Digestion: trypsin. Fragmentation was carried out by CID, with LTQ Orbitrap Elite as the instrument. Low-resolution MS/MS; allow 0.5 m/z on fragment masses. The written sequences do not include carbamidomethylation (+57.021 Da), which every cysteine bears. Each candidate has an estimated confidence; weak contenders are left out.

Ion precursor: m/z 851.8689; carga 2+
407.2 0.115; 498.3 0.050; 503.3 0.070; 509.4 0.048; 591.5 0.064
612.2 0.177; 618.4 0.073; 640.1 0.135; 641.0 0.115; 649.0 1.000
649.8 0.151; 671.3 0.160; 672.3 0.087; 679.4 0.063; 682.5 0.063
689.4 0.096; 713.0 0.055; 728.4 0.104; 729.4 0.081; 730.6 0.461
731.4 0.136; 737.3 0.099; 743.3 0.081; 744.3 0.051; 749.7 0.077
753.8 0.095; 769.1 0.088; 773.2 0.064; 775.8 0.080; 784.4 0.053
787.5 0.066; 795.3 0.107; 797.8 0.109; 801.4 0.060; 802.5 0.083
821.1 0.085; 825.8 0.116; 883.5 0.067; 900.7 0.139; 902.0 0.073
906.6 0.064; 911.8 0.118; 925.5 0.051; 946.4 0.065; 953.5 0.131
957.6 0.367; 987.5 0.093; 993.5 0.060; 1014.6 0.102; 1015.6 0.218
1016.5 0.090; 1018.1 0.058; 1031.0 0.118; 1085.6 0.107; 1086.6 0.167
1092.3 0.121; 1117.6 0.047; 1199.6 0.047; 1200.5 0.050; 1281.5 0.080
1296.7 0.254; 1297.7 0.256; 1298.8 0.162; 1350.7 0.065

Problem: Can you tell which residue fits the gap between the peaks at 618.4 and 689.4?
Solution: Difference 71.0, in line with alanine (A) (residue mass 71.0).

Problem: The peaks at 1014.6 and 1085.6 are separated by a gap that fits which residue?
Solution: Taking the difference yields 71.0, in agreement with alanine (A), residue mass 71.0.

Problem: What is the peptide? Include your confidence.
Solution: ENYPNAGLTMNYCR
Chance of being right: 0.99

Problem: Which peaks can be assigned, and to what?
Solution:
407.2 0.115 b3; 498.3 0.050 y3; 503.3 0.070 ?; 509.4 0.048 ?; 591.5 0.064 ?
612.2 0.177 y4; 618.4 0.073 b5; 640.1 0.135 ?; 641.0 0.115 ?; 649.0 1.000 y11^2
649.8 0.151 ?; 671.3 0.160 b6-H2O; 672.3 0.087 ?; 679.4 0.063 ?; 682.5 0.063 ?
689.4 0.096 b6; 713.0 0.055 ?; 728.4 0.104 b7-H2O; 729.4 0.081 ?; 730.6 0.461 y12^2
731.4 0.136 ?; 737.3 0.099 ?; 743.3 0.081 y5; 744.3 0.051 y5 M+1; 749.7 0.077 ?
753.8 0.095 ?; 769.1 0.088 ?; 773.2 0.064 ?; 775.8 0.080 ?; 784.4 0.053 ?
787.5 0.066 y13^2; 795.3 0.107 ?; 797.8 0.109 ?; 801.4 0.060 ?; 802.5 0.083 ?
821.1 0.085 ?; 825.8 0.116 ?; 883.5 0.067 ?; 900.7 0.139 ?; 902.0 0.073 ?
906.6 0.064 ?; 911.8 0.118 ?; 925.5 0.051 ?; 946.4 0.065 ?; 953.5 0.131 ?
957.6 0.367 y7; 987.5 0.093 ?; 993.5 0.060 ?; 1014.6 0.102 y8; 1015.6 0.218 ?
1016.5 0.090 ?; 1018.1 0.058 ?; 1031.0 0.118 ?; 1085.6 0.107 y9; 1086.6 0.167 ?
1092.3 0.121 ?; 1117.6 0.047 ?; 1199.6 0.047 y10; 1200.5 0.050 ?; 1281.5 0.080 ?
1296.7 0.254 y11; 1297.7 0.256 y11 M+1; 1298.8 0.162 ?; 1350.7 0.065 b12-H2O